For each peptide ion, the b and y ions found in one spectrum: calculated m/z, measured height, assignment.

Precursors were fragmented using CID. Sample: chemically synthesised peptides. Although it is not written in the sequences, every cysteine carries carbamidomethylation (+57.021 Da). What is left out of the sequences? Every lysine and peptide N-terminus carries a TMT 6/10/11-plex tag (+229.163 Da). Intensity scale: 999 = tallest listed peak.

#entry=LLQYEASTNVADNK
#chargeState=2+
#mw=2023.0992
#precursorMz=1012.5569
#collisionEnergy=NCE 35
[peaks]
343.254; 200 <b1>
376.276; 110 <y1>
456.338; 280 <b2>
490.319; 999 <y2>
584.397; 529 <b3>
605.346; 180 <y3>
676.383; 330 <y4>
720.862; 30 <y11(2+)>
747.460; 300 <b4>
775.451; 160 <y5>
876.503; 719 <b5>
889.494; 220 <y6>
947.540; 490 <b6>
990.542; 390 <y7>
1034.572; 200 <b7>
1077.574; 430 <y8>
1135.620; 80 <b8>
1148.611; 519 <y9>
1249.663; 210 <b9>
1277.653; 330 <y10>
1348.731; 310 <b10>
1419.768; 140 <b11>
1440.717; 380 <y11>
1534.795; 749 <b12>
1568.775; 140 <y12>
1648.838; 70 <b13>
1681.859; 200 <y13>

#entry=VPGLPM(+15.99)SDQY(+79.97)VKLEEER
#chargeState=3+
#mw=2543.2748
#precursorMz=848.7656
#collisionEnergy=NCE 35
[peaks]
304.162; 90 <y2>
329.239; 450 <b1>
433.204; 70 <y3>
483.313; 50 <b3>
516.798; 30 <y6(2+)>
562.247; 60 <y4>
566.332; 30 <y7(2+)>
596.397; 250 <b4>
675.331; 70 <y5>
687.847; 30 <y8(2+)>
693.450; 30 <b5>
751.876; 80 <y9(2+)>
809.390; 130 <y10(2+)>
840.485; 40 <b6>
852.906; 40 <y11(2+)>
926.424; 100 <y12(2+)>
927.517; 80 <b7>
935.483; 60 <b12(2+)>
974.950; 220 <y13(2+)>
992.025; 40 <b13(2+)>
1031.492; 20 <y14(2+)>
1032.589; 70 <y6>
1042.544; 210 <b8>
1056.546; 100 <b14(2+)>
1060.003; 430 <y15(2+)>
1108.529; 999 <y16(2+)>
1121.068; 170 <b15(2+)>
1131.657; 30 <y7>
1170.603; 10 <b9>
1185.589; 160 <b16(2+)>
1502.745; 10 <y9>

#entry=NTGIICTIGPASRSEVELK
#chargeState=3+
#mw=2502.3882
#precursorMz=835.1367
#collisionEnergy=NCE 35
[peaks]
344.213; 189 <b1>
376.276; 459 <y1>
445.261; 162 <b2>
489.360; 513 <y2>
502.282; 270 <b3>
545.327; 54 <y7(2+)>
588.843; 162 <y8(2+)>
615.366; 486 <b4>
618.402; 270 <y3>
624.361; 54 <y9(2+)>
672.888; 297 <y10(2+)>
701.399; 567 <y11(2+)>
717.471; 486 <y4>
728.450; 432 <b5>
757.941; 378 <y12(2+)>
785.932; 594 <b13(2+)>
808.464; 702 <y13(2+)>
846.513; 108 <y5>
888.481; 540 <b6>
893.970; 594 <b15(2+)>
933.545; 432 <y6>
943.504; 216 <b16(2+)>
945.022; 918 <y15(2+)>
989.529; 216 <b7>
1001.564; 216 <y16(2+)>
1008.025; 999 <b17(2+)>
1030.075; 567 <y17(2+)>
1064.567; 378 <b18(2+)>
1080.598; 675 <y18(2+)>
1089.646; 27 <y7>
1102.613; 351 <b8>
1159.634; 351 <b9>
1176.679; 432 <y8>
1247.716; 54 <y9>
1256.687; 27 <b10>
1327.724; 135 <b11>
1344.768; 81 <y10>
1401.790; 108 <y11>
1414.756; 27 <b12>
1514.874; 108 <y12>

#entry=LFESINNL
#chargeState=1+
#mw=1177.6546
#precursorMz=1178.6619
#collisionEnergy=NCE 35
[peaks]
343.254; 80 <b1>
490.323; 240 <b2>
619.365; 729 <b3>
689.346; 20 <y6>
706.397; 839 <b4>
819.481; 799 <b5>
836.415; 80 <y7>
933.524; 829 <b6>
1047.567; 999 <b7>

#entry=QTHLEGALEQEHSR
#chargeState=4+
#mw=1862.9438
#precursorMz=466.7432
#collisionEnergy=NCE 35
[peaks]
175.119; 80 <y1>
200.109; 140 <y3(2+)>
262.151; 400 <y2>
264.630; 20 <y4(2+)>
298.671; 789 <b3(2+)>
300.151; 40 <y7(3+)>
323.830; 20 <y8(3+)>
328.659; 80 <y5(2+)>
342.837; 40 <y9(3+)>
355.213; 300 <b4(2+)>
358.229; 80 <b1>
385.851; 30 <y10(3+)>
393.180; 40 <y6(2+)>
399.210; 589 <y3>
419.735; 480 <b5(2+)>
423.546; 160 <y11(3+)>
448.245; 569 <b6(2+)>
449.723; 180 <y7(2+)>
459.276; 230 <b2>
483.764; 999 <b7(2+)>
485.241; 100 <y8(2+)>
502.915; 10 <y13(3+)>
513.752; 649 <y9(2+)>
528.253; 450 <y4>
534.941; 100 <b12(3+)>
540.306; 619 <b8(2+)>
563.951; 90 <b13(3+)>
578.273; 679 <y10(2+)>
596.335; 569 <b3>
604.827; 589 <b9(2+)>
634.815; 500 <y11(2+)>
656.311; 260 <y5>
668.857; 240 <b10(2+)>
703.345; 10 <y12(2+)>
709.419; 50 <b4>
733.378; 140 <b11(2+)>
753.868; 10 <y13(2+)>
785.354; 120 <y6>
838.462; 30 <b5>
898.438; 40 <y7>
966.521; 20 <b7>
1026.496; 30 <y9>

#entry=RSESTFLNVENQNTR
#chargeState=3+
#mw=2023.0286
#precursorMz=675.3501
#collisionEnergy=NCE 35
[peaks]
276.167; 20 <y2>
301.677; 60 <b3(2+)>
345.193; 30 <b4(2+)>
381.180; 10 <y6(2+)>
386.271; 30 <b1>
390.210; 60 <y3>
395.716; 60 <b5(2+)>
430.715; 10 <y7(2+)>
469.251; 270 <b6(2+)>
487.736; 10 <y8(2+)>
518.268; 100 <y4>
525.793; 400 <b7(2+)>
544.278; 10 <y9(2+)>
582.814; 989 <b8(2+)>
602.346; 30 <b3>
617.812; 20 <y10(2+)>
632.311; 999 <y5>
689.378; 30 <b4>
696.870; 430 <b10(2+)>
753.891; 150 <b11(2+)>
761.354; 729 <y6>
790.426; 40 <b5>
817.920; 50 <b12(2+)>
860.422; 300 <y7>
874.942; 100 <b13(2+)>
925.466; 90 <b14(2+)>
937.494; 170 <b6>
974.465; 360 <y8>
1050.578; 100 <b7>
1087.549; 70 <y9>
1164.621; 80 <b8>
1234.617; 20 <y10>
1263.689; 20 <b9>
1422.697; 20 <y12>

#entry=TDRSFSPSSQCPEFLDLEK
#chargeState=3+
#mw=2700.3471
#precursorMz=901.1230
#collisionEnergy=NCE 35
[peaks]
331.218; 20 <b1>
345.193; 10 <b4(2+)>
376.276; 240 <y1>
418.727; 20 <b5(2+)>
446.245; 150 <b2>
462.243; 30 <b6(2+)>
505.318; 190 <y2>
510.769; 10 <b7(2+)>
554.285; 30 <b8(2+)>
597.801; 60 <b9(2+)>
602.346; 70 <b3>
610.342; 70 <y8(2+)>
618.402; 589 <y3>
661.831; 220 <b10(2+)>
689.378; 20 <b4>
690.358; 60 <y9(2+)>
733.429; 549 <y4>
741.846; 470 <b11(2+)>
754.387; 30 <y10(2+)>
790.372; 50 <b12(2+)>
836.446; 80 <b5>
841.419; 120 <y12(2+)>
846.513; 400 <y5>
854.894; 629 <b13(2+)>
889.945; 50 <y13(2+)>
923.478; 110 <b6>
928.428; 390 <b14(2+)>
933.461; 20 <y14(2+)>
984.970; 320 <b15(2+)>
993.582; 300 <y6>
1006.995; 10 <y15(2+)>
1020.531; 20 <b7>
1042.483; 999 <b16(2+)>
1099.025; 120 <b17(2+)>
1107.563; 40 <b8>
1122.624; 60 <y7>
1128.562; 250 <y17(2+)>
1163.547; 170 <b18(2+)>
1186.076; 10 <y18(2+)>
1194.595; 40 <b9>
1219.677; 490 <y8>
1322.654; 100 <b10>
1379.708; 70 <y9>
1482.684; 30 <b11>

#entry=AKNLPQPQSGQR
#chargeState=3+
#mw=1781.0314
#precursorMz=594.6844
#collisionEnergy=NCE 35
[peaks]
175.119; 40 <y1>
288.148; 10 <y5(2+)>
301.207; 40 <b1>
303.178; 20 <y2>
329.736; 100 <b2(2+)>
336.675; 70 <y6(2+)>
360.199; 20 <y3>
386.758; 789 <b3(2+)>
400.704; 10 <y7(2+)>
443.300; 999 <b4(2+)>
447.231; 90 <y4>
449.230; 50 <y8(2+)>
491.826; 50 <b5(2+)>
505.773; 30 <y9(2+)>
555.855; 769 <b6(2+)>
562.794; 300 <y10(2+)>
575.290; 130 <y5>
604.382; 20 <b7(2+)>
658.465; 30 <b2>
668.411; 170 <b8(2+)>
672.342; 779 <y6>
711.927; 60 <b9(2+)>
740.438; 90 <b10(2+)>
741.423; 200 <y11(2+)>
772.508; 110 <b3>
800.401; 60 <y7>
804.467; 330 <b11(2+)>
885.592; 150 <b4>
897.454; 779 <y8>
1010.538; 50 <y9>
1110.703; 60 <b6>
1124.581; 30 <y10>